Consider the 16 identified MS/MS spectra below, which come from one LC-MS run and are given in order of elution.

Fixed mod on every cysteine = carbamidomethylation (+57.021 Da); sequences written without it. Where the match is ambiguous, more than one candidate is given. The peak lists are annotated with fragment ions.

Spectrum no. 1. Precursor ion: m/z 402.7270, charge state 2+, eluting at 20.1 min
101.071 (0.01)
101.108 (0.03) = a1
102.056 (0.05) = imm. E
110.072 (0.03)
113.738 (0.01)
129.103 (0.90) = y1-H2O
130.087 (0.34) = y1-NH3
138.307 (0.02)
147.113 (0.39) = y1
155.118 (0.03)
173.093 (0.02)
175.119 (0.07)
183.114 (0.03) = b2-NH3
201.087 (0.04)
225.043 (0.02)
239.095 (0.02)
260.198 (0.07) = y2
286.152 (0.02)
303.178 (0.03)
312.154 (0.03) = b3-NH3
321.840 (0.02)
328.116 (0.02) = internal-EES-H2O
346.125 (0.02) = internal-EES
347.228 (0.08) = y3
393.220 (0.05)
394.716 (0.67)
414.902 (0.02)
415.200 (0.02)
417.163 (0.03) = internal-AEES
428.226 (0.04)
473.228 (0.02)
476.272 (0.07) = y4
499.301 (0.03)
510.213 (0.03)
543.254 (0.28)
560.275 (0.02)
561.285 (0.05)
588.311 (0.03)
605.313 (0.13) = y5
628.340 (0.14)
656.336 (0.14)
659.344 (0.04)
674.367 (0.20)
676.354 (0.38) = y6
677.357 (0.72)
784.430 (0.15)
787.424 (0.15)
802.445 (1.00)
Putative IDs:
- KAEESLK (0.99)
Calculated mass: 803.4389 Da

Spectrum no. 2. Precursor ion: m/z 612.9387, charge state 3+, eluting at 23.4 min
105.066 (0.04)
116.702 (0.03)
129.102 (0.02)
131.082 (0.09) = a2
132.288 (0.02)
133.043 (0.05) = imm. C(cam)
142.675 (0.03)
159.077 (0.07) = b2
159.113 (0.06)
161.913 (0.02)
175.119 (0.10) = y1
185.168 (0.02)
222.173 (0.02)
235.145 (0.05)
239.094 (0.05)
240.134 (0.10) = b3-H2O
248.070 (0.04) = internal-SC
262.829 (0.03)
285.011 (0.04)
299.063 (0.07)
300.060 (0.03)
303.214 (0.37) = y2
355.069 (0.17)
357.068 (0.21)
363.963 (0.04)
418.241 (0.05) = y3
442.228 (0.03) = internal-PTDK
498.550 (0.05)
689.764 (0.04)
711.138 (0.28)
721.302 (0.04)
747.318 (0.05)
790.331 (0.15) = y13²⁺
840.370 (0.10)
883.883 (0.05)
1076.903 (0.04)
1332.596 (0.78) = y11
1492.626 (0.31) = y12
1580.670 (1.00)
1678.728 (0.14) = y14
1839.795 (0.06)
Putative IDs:
- ASVSCPTDKENDDDKR (0.90)
Calculated mass: 1835.7956 Da
Protein's organism: Drosophila melanogaster

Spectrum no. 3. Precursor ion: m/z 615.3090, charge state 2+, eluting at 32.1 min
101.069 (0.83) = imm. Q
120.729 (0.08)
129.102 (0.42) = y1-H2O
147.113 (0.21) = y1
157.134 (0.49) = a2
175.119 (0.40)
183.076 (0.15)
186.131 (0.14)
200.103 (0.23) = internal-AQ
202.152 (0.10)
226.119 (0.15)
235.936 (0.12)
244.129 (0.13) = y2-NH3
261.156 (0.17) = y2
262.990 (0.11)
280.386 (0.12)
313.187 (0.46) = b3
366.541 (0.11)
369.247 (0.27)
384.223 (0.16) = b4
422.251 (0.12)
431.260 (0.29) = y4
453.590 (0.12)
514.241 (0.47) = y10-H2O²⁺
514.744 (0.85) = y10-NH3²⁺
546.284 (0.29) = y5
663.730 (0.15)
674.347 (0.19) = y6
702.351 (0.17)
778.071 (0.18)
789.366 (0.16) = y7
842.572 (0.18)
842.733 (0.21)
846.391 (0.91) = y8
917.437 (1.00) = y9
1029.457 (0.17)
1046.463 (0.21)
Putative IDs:
- LAQAGDQDGLNK (0.99)
Calculated mass: 1228.6048 Da

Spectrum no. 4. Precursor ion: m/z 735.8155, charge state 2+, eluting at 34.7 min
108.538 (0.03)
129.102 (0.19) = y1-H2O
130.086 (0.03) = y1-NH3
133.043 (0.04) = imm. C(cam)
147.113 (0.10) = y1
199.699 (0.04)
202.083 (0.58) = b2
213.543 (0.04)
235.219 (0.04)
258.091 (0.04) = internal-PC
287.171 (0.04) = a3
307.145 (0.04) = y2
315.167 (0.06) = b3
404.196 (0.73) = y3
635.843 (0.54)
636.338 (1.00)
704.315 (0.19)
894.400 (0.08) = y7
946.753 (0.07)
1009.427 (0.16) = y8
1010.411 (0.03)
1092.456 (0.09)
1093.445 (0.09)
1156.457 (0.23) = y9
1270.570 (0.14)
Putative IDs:
- SNIM[+15.9949]DMCAKPCK (0.99)
Calculated mass: 1469.6135 Da

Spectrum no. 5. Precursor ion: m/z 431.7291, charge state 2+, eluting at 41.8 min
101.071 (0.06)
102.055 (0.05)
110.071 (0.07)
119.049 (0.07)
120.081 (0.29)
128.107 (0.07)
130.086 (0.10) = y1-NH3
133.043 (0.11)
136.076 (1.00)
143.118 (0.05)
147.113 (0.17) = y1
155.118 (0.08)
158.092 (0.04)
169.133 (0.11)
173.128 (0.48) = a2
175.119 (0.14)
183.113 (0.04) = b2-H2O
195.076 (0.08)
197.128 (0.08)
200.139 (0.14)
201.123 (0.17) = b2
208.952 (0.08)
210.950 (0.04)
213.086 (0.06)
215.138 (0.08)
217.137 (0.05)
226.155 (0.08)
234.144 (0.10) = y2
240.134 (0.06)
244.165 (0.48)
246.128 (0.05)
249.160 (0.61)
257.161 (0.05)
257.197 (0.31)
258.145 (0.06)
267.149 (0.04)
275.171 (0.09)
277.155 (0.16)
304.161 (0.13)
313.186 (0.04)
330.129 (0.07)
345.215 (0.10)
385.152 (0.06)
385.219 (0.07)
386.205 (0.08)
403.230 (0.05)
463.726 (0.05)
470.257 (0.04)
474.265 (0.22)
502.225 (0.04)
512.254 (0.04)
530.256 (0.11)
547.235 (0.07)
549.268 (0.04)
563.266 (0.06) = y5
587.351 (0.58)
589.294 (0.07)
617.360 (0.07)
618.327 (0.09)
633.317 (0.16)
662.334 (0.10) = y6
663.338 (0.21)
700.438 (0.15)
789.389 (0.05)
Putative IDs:
- SIVDDVSK (0.90)
Calculated mass: 861.4444 Da

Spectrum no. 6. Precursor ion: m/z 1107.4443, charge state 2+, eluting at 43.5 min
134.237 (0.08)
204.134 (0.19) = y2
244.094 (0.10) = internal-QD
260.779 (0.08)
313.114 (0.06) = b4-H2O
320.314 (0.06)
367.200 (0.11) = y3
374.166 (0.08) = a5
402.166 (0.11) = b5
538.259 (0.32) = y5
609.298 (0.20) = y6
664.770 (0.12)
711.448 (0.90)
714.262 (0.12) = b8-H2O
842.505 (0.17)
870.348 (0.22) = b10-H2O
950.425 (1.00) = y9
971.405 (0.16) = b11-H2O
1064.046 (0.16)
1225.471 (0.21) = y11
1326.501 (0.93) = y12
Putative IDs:
- SDAGASQDGVTCDPDEAGNYGK (0.90)
Calculated mass: 2212.8815 Da

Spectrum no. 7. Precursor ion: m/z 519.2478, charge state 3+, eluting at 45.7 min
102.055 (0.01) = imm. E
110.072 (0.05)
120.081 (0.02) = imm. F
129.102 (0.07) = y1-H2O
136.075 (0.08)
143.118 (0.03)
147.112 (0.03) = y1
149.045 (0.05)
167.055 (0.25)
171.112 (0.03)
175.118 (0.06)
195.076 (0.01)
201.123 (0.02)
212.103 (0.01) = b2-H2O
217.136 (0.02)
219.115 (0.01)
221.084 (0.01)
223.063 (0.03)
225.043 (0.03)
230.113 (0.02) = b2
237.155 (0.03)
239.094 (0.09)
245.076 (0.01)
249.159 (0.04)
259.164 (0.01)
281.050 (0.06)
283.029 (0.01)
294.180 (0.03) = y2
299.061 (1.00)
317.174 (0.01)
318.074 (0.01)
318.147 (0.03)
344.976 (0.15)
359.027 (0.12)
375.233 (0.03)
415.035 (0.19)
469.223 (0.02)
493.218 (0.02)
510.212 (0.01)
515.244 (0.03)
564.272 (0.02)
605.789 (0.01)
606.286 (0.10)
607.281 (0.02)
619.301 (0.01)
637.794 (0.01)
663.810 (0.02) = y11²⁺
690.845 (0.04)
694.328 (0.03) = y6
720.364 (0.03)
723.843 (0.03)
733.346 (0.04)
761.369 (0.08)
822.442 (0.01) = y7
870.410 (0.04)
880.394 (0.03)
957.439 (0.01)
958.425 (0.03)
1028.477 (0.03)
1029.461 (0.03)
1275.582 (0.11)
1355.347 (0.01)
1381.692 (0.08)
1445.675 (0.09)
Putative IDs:
- TQEDIM[+15.9949]KVDGEFK (0.90)
Calculated mass: 1554.7236 Da
Protein's organism: Drosophila melanogaster
Probable co-eluting peptide: IGIM[+15.9949]VASHNEDTVR, 3+, precursor 519.93. Ions: b2 171.112, y1 175.118, y3 375.233, y5 619.301, y6 733.346, y8 957.439, y9 1028.477

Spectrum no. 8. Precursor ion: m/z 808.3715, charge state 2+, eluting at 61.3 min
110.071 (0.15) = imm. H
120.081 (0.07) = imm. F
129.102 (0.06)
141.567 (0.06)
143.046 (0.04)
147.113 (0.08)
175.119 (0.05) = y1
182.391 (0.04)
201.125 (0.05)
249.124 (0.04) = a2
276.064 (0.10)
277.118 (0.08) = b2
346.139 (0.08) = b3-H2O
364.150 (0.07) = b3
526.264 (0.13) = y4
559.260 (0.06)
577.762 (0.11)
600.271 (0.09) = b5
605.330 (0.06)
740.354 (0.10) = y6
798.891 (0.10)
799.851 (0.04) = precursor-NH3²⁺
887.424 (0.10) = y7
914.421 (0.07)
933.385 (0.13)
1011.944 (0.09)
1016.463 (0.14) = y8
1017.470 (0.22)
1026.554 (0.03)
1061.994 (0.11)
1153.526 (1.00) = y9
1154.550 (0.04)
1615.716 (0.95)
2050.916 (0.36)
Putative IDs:
- FESVHEFVDYTSR (0.99)
Calculated mass: 1614.7314 Da
Protein's organism: Drosophila melanogaster

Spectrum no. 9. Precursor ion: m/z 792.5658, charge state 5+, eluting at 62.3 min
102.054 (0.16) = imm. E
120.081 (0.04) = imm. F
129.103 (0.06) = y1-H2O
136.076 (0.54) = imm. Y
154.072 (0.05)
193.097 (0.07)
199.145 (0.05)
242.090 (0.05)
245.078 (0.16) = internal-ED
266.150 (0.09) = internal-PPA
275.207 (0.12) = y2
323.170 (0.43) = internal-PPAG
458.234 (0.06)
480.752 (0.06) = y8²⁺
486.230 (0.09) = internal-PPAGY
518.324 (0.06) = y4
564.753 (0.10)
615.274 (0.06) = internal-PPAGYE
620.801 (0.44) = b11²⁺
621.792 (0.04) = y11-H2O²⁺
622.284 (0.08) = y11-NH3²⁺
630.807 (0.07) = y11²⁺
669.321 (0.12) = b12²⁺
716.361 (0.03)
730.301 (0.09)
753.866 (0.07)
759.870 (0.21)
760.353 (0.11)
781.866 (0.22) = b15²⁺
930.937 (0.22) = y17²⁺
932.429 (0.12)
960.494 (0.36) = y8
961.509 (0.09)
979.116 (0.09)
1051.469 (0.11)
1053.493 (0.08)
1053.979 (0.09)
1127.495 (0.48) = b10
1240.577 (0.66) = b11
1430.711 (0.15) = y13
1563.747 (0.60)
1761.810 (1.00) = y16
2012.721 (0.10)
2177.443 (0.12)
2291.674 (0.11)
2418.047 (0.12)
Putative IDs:
- TAFHNSHFNALPPAGYEDEVDESGIGQDPETDKDKK (0.90)
Calculated mass: 3957.7929 Da
Protein's organism: Drosophila melanogaster

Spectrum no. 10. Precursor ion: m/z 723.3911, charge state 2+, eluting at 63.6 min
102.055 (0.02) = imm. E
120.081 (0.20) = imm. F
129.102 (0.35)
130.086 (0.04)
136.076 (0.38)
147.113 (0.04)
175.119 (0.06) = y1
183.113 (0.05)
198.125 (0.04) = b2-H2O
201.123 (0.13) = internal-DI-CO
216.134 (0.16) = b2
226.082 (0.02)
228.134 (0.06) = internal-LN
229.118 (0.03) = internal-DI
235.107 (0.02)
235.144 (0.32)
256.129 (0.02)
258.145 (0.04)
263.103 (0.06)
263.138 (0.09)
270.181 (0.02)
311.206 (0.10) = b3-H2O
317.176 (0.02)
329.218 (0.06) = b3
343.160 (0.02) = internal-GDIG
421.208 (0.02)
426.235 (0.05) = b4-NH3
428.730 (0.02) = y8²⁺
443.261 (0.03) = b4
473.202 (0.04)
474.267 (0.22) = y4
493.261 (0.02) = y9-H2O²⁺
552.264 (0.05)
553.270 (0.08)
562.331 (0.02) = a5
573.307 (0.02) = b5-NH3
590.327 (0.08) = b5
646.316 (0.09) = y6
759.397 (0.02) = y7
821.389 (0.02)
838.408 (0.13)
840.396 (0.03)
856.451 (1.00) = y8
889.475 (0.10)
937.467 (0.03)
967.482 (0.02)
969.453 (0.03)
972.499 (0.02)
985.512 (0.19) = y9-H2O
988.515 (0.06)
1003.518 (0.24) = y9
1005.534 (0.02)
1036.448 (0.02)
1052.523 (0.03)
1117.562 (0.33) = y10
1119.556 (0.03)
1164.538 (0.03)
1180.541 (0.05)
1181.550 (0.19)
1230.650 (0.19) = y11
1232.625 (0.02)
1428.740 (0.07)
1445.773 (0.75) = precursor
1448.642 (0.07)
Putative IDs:
- SKLNFPIGDIGER (0.99)
Calculated mass: 1444.7674 Da
Protein's organism: Drosophila melanogaster

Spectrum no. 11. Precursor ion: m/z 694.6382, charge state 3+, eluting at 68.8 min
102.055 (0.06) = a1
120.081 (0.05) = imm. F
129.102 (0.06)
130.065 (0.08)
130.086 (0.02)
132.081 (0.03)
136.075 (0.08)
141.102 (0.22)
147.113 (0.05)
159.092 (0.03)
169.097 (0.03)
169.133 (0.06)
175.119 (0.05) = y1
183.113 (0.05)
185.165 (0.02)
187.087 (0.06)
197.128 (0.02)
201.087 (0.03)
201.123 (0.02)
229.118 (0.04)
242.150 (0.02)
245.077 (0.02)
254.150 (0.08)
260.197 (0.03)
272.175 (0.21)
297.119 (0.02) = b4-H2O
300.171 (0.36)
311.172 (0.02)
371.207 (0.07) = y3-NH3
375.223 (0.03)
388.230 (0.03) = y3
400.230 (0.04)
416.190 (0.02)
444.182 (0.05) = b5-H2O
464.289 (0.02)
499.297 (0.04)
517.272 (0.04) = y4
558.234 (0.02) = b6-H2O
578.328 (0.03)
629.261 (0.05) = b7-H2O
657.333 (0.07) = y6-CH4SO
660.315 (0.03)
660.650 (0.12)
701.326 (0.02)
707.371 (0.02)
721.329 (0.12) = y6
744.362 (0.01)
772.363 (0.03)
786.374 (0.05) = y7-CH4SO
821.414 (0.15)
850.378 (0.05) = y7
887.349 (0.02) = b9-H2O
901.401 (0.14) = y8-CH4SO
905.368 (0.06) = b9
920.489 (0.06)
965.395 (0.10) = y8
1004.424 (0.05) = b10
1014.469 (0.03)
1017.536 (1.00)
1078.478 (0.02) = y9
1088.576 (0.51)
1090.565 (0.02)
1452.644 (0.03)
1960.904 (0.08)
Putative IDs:
- EGAGFNAEEVIDEGM[+15.9949]ENVR (0.90)
Calculated mass: 2080.9008 Da
Protein's organism: Drosophila melanogaster
Probable co-eluting peptide: LWAPVNENFAVK, 2+, precursor 694.37. Ions: y1 147.113, b2 300.171, y4 464.289, y5 578.328, y6 707.371, y7 821.414, y8 920.489, y9 1017.536, y10 1088.576

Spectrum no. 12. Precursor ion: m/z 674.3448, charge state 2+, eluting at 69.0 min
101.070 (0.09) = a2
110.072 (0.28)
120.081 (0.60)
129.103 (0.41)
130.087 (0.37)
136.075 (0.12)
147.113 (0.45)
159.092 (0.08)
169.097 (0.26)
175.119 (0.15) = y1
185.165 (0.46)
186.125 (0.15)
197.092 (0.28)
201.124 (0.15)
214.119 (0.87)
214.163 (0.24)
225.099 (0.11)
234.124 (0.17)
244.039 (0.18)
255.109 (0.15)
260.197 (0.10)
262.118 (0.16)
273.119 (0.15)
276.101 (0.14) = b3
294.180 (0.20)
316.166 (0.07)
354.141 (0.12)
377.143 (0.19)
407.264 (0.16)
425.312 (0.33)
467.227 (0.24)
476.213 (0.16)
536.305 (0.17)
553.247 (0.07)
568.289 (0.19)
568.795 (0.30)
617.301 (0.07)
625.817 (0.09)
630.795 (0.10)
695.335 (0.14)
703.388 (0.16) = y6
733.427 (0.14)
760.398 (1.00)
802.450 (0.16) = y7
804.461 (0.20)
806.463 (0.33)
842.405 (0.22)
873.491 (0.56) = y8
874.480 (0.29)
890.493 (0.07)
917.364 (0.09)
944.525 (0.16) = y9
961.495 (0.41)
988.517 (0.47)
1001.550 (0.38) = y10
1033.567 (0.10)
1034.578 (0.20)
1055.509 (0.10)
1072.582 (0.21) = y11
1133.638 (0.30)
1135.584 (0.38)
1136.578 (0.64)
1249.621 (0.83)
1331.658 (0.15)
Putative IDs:
- GAM[+15.9949]AGAAVCVGVLR (0.90)
Calculated mass: 1346.6799 Da
Protein's organism: Drosophila melanogaster
Probable co-eluting peptide: VNFDISHELFK, 2+, precursor 674.85. Ions: y1 147.113, b2 214.119, y2 294.180, y3 407.264, b4 476.213, y4 536.305, y6 760.398, b9 1055.509, y10 1249.621

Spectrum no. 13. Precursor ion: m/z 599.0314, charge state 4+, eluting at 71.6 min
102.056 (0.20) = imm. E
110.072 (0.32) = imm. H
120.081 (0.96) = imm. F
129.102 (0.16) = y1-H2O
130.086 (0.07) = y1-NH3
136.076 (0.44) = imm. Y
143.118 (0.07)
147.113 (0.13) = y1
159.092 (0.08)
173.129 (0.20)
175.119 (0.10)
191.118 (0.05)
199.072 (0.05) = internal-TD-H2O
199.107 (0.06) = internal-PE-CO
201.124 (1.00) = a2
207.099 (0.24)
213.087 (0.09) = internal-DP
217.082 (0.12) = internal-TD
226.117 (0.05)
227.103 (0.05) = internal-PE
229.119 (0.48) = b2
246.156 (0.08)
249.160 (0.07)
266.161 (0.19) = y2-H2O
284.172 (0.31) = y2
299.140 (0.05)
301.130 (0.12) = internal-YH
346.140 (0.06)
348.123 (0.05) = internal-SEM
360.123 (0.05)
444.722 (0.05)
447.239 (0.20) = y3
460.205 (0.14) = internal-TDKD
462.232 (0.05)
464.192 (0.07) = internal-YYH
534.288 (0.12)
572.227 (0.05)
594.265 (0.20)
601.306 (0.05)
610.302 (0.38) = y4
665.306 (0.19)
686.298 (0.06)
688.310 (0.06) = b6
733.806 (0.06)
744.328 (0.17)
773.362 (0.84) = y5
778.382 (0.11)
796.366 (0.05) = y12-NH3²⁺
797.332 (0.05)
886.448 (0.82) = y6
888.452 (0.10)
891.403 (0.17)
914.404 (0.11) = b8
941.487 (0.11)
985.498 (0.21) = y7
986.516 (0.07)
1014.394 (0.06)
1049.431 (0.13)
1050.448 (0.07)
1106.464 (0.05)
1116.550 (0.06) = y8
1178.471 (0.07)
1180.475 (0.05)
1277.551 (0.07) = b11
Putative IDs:
- VETDKDPEFSEMVLYYYHK (0.99)
Calculated mass: 2392.0933 Da
Protein's organism: Drosophila melanogaster

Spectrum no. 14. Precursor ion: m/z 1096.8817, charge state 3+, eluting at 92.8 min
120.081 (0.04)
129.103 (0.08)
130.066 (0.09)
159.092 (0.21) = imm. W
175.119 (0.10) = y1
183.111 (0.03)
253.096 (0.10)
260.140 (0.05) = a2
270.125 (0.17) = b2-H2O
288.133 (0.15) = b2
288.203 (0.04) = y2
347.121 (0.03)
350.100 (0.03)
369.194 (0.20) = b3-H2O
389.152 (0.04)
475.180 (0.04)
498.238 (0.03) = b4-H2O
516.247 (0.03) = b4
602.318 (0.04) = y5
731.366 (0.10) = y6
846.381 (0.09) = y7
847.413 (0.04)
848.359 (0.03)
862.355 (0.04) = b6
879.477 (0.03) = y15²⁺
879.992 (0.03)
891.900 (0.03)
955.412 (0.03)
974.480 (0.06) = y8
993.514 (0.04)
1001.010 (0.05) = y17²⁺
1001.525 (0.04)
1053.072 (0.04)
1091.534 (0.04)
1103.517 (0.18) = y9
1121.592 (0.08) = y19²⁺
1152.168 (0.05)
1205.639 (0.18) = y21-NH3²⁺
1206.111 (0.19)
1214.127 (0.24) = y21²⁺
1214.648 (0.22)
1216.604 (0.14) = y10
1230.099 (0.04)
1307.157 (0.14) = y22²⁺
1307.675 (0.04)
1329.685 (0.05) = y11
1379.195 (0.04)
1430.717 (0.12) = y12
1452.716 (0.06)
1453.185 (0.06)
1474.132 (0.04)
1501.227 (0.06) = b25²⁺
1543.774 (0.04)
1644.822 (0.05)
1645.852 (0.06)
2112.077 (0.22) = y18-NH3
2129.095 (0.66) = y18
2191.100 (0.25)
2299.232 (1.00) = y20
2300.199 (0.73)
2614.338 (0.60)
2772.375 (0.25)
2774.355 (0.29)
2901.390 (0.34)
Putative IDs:
- WTVECWQGIQQDITLTLIEKDEANELR (0.99)
Calculated mass: 3287.6132 Da
Protein's organism: Drosophila melanogaster

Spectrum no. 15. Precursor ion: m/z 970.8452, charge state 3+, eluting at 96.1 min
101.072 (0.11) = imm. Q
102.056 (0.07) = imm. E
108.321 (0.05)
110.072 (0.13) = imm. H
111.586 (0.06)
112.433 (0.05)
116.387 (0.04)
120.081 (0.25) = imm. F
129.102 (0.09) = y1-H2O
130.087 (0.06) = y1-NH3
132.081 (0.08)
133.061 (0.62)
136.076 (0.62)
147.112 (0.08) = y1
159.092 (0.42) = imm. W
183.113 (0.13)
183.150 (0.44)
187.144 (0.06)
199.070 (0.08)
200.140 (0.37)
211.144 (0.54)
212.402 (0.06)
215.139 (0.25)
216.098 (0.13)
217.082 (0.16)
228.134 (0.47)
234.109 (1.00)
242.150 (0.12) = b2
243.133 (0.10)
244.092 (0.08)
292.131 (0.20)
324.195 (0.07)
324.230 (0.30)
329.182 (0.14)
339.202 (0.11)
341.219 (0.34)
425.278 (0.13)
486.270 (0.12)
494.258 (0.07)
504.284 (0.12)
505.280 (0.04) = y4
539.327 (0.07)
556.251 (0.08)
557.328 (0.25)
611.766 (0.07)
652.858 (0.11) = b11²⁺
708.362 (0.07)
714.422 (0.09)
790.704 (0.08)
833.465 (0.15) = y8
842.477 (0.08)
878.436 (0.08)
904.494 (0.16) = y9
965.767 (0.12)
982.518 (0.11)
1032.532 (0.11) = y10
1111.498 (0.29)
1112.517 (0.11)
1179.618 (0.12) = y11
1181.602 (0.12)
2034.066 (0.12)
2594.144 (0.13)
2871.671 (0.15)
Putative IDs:
- IQLNHTLNELQIQWFQAGSALNLMK (0.90)
Calculated mass: 2909.5222 Da
Protein's organism: Drosophila melanogaster

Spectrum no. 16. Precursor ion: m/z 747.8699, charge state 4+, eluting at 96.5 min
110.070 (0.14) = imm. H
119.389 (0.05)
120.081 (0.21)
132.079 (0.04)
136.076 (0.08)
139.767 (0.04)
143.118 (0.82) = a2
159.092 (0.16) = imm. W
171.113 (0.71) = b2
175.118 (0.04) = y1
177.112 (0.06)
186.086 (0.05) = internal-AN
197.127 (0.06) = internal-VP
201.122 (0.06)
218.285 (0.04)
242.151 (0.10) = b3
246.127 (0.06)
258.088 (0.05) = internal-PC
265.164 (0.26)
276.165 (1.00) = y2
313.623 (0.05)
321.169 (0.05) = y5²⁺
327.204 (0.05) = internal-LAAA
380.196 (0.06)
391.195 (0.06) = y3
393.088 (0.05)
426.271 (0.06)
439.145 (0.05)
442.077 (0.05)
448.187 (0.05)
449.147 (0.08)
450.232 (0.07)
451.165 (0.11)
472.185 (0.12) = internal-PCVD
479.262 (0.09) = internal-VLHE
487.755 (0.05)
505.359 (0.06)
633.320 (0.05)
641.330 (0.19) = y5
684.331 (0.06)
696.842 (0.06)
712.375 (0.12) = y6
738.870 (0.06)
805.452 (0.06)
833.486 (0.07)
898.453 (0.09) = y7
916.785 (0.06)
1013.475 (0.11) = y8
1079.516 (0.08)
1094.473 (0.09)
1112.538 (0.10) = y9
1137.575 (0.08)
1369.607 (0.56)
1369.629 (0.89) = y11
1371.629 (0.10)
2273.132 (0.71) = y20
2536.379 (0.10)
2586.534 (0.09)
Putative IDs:
- GLANSCLAAAVLHELVPCVDWAHLDTR (0.90)
Calculated mass: 2987.4746 Da
Protein's organism: Drosophila melanogaster

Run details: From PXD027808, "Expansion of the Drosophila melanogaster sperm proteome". This one is from Drosophila melanogaster. Proteomic analysis of sperm isolated from seminal vesicles of Drosophila melanogaster males to expand the sperm proteome. Sperm came from 7-day-old virgin and mated males, about 300 males pooled per replicate, with two biological replicates per condition planned. Sperm in LDS buffer with reducing agent, 1D SDS-PAGE, in-gel trypsin digestion; nano C18 EASY-spray column, 120 min acetonitrile gradient; Q Exactive, data-dependent Top 20 MS/MS. Recorded for this sample: strain: w1118; material: sperm from seminal vesicles; time: 7 days old; medium: cornmeal medium. The digest was prepared with trypsin. Which instrument? Q Exactive.